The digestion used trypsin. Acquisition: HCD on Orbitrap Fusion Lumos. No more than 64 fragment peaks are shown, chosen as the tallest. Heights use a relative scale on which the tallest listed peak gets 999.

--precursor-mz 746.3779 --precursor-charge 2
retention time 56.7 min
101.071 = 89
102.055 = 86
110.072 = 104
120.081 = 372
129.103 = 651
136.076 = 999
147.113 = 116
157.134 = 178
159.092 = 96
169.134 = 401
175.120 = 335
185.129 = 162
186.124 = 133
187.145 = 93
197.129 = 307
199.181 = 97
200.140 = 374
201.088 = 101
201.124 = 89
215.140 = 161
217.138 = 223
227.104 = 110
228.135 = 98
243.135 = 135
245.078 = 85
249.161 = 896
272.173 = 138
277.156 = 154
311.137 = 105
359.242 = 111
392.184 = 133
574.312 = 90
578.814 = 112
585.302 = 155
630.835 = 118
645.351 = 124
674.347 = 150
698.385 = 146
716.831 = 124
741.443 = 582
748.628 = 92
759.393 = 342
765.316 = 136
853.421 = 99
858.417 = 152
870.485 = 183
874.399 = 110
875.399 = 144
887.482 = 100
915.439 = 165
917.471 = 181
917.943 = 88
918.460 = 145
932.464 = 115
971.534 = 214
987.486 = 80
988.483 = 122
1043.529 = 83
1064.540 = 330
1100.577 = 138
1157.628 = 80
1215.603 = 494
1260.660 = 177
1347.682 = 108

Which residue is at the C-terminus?
Arginine, written R.

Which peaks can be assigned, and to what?
y1+ +R 175.120
y3+ +LA 359.242
y6+ +PWV 741.443
y7+ +E 870.485
y8+ +T 971.534
y9+ +E 1100.577
y10+ +D 1215.603
b2+ +YI 277.156
b3+ +D 392.184
a2+ 249.161
immonium E 102.055
immonium Y 136.076
immonium W 159.092

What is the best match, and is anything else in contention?
YIDETEPWVLAR
Reliability: near certain

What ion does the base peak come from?
The m/z 136.076 peak is immonium Y, meaning the immonium ion of tyrosine.

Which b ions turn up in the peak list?
b2 and b3.

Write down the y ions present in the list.
y1, y3, y6, y7, y8, y9 and y10.